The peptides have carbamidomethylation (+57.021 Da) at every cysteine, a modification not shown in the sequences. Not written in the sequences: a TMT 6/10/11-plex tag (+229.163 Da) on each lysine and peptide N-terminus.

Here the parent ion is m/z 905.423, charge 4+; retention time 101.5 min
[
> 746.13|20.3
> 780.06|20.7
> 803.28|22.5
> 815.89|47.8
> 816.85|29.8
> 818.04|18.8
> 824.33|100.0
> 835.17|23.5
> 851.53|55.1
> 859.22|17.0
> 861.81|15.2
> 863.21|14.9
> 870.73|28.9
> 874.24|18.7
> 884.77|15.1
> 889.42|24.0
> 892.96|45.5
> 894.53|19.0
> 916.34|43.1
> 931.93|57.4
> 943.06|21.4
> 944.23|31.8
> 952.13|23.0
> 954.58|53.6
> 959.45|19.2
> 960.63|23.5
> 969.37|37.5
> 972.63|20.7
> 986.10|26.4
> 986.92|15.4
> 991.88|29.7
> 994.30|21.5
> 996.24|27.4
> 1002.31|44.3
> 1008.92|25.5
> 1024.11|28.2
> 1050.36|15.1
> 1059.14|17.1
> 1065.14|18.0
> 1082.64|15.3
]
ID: DLAFMEGPESGGAILISAGAGDCNIYTTDCQR
Est. probability: 60%
Other candidates: something else - 40%
Precursor neutral mass: 3617.663 Da
Peak identities: 815.89 is y14^2+, 851.53 is y15^2+, 916.34 is b16^2+, 959.45 is b17^2+, 1059.14 is b20^2+

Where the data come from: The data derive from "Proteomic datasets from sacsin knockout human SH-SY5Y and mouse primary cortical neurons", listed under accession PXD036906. Taxon: Mus musculus. The protease used was trypsin. Fragmentation by CID. Expect fragment mass errors of up to 0.5 m/z.